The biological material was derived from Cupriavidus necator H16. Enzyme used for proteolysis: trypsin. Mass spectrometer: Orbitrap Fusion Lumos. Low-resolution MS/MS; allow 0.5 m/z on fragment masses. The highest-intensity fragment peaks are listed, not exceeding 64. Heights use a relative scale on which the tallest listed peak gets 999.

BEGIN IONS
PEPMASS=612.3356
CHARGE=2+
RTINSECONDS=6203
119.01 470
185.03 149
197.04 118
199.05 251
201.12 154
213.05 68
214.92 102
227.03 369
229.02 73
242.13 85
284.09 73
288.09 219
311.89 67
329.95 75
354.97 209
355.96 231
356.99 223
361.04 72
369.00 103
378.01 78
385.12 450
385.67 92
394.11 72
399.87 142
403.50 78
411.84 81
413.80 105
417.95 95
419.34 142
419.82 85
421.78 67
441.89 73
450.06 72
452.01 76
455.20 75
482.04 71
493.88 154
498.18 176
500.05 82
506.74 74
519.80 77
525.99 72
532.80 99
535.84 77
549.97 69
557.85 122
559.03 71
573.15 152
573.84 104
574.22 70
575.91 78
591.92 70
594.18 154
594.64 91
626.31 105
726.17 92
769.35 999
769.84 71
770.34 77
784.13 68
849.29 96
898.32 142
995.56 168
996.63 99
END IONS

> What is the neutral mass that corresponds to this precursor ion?
From (m/z − 1.00728) × 2 we get 1222.657 Da.

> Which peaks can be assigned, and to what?
y(7) 769.35
y(7)^2 385.12
y(2) 288.09
y(9)^2 498.18
y(9) 995.56
a(2) 201.12
y(5) 573.15
y(8) 898.32
y(9) M+1 996.63
b(4) 455.20
b(2) 229.02

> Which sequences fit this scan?
  DLPEPVVADLR 99%

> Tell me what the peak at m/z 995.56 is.
Peak at m/z 995.56, assigned y(9): the last 9 residues (PEPVVADLR), charge 1+.

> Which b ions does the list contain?
b2 and b4.